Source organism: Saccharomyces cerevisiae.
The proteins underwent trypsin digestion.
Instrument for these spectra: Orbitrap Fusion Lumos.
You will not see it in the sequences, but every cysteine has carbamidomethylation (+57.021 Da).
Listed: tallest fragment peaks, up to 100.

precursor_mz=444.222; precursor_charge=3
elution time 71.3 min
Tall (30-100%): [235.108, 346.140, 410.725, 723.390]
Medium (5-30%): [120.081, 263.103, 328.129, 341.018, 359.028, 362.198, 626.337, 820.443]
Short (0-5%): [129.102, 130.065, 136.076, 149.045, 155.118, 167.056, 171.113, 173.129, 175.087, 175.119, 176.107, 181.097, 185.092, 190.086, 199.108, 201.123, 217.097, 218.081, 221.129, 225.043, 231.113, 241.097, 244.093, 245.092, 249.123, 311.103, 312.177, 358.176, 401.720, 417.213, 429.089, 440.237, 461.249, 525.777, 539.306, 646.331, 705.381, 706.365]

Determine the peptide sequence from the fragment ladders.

At charge 3+, a precursor m/z of 444.222 gives a neutral mass of 1329.644 Da.

y series read C-terminus first; origin at water plus a proton (19.018):
y1 175.119: +156.101 = R
y2 312.177: +137.058 = H
y3 440.237: +128.060 = Q
y4 539.306: +99.069 = V
y5 626.337: +87.031 = S
y6 723.390: +97.053 = P
y7 820.443: +97.053 = P
Interval from the last y ion to the full peptide (MH+): 510.21 = a gap that this step does not resolve

Putting the steps together: {510.21}PPSVQHR. This is not a full sequence.

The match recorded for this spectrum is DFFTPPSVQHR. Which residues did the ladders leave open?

510.21 Da is DFFT, whose residues add up to 510.211.
Calculated mass 1329.647 Da; observed 1329.644 Da.

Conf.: very strong, 99%
Annotation:
m/z 175.119: y1
m/z 312.177: y2
m/z 440.237: y3
m/z 539.306: y4
m/z 626.337: y5
m/z 723.390: y6
m/z 362.198: y6^2
m/z 820.443: y7
m/z 410.725: y7^2
m/z 461.249: y8^2
m/z 263.103: b2
m/z 705.381: y6-18
m/z 706.365: y6-17
m/z 401.720: y7-18^2
m/z 525.777: y9-18^2
m/z 245.092: b2-18
m/z 235.108: a2
m/z 171.113: internal-TP-28
m/z 181.097: internal-TP-18
m/z 185.092: internal-PS
m/z 199.108: internal-TP
m/z 221.129: internal-FT-28
m/z 231.113: internal-FT-18
m/z 249.123: internal-FT
m/z 646.331: internal-PPSVQH
m/z 120.081: imm. F